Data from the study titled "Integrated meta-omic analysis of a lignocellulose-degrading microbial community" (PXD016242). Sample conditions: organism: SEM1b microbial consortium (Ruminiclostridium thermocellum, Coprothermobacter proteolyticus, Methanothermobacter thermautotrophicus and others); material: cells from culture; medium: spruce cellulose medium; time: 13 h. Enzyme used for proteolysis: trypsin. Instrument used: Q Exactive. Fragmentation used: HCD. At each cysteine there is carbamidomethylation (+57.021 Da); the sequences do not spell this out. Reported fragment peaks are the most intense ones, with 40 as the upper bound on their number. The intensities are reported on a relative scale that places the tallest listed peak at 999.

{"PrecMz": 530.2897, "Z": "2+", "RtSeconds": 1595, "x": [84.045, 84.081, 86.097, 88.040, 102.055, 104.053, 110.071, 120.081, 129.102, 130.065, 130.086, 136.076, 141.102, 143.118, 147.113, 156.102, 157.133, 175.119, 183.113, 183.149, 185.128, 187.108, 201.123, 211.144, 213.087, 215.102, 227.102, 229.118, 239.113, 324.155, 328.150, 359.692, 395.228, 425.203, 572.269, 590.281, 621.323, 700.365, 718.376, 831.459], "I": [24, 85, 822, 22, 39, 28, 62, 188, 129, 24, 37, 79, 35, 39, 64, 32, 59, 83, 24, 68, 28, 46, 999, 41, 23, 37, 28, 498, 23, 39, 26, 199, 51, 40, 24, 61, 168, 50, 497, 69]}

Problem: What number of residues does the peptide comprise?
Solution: 9 residues long.

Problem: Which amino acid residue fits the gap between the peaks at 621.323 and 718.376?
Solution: gap=97.053; residue=proline (P); residue mass=97.053

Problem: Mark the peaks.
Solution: {"y1": 147.113, "y3": 395.228, "y5": 621.323, "y6": 718.376, "y6 2+": 359.692, "y7": 831.459, "b2": 229.118, "y1-H2O": 129.102, "y1-NH3": 130.086, "y6-H2O": 700.365, "a1": 88.040, "a2": 201.123, "int. LP-CO": 183.149, "int. LP": 211.144, "int. PE": 227.102, "int. PPE": 324.155, "int. PET": 328.150, "int. PPET": 425.203, "int. PPETF": 572.269, "Imm-E-H2O": 84.045, "Imm-K-NH3": 84.081, "Imm-L/I": 86.097, "Imm-E": 102.055, "Imm-F": 120.081}

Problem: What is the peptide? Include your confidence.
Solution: DILPPETFK
Probability: 0.99
Close rivals: -

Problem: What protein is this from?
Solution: Histidine--tRNA ligase (hisS, B5Y8L3, Coprothermobacter proteolyticus), residues 10 to 18.

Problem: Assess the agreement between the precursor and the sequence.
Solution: m/z (calc) = 530.2897; error = 0.0 ppm.

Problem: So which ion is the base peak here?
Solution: The peak at m/z 201.123 belongs to a2, i.e. the first 2 residues (DI), charge 1+, minus CO.

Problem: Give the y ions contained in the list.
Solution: y1, y3, y5, y6 and y7.